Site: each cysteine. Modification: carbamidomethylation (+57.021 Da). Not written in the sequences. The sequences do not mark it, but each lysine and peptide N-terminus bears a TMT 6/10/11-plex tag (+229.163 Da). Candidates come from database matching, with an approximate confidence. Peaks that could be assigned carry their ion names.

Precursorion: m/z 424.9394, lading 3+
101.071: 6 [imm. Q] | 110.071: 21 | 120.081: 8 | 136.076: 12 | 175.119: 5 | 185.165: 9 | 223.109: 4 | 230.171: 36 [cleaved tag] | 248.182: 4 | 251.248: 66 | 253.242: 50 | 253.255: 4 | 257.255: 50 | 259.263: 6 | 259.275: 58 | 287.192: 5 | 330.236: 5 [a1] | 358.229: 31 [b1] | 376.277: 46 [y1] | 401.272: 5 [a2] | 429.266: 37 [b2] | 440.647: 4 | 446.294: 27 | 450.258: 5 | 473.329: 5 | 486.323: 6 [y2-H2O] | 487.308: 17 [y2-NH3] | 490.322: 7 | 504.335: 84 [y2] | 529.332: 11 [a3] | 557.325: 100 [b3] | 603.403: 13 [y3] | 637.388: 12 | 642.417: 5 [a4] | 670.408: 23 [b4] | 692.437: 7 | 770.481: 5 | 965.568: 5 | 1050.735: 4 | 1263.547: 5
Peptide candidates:
1) QAQLVQK	firm
Mods: only the fixed ones
Formula: C51[13C]8H103N13[15N]2O15
Calculated mass: 1271.7967 Da
Intensity explained: 53%
Cleavages seen: 6 of 6
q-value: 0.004
Source protein: Rootletin (MGAL_10B030738, A0A8B6DTX0)
Location: 193-199
Protein's organism: Mytilus galloprovincialis
Measured neutral mass: 1271.796 Da
Stretches of unproven order: none

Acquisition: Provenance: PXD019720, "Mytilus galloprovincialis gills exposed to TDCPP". Origin (species): Mytilus galloprovincialis. Recorded for this sample: run type: fraction series; material: gills; mixed conditions: control, solvent control (acetone) and TDCPP 10 µg/L at 7 and 28 days; extract: high pH reversed-phase peptide fraction; fraction: fraction 6. The peptides result from digestion with trypsin. Instrument: LTQ Orbitrap Elite.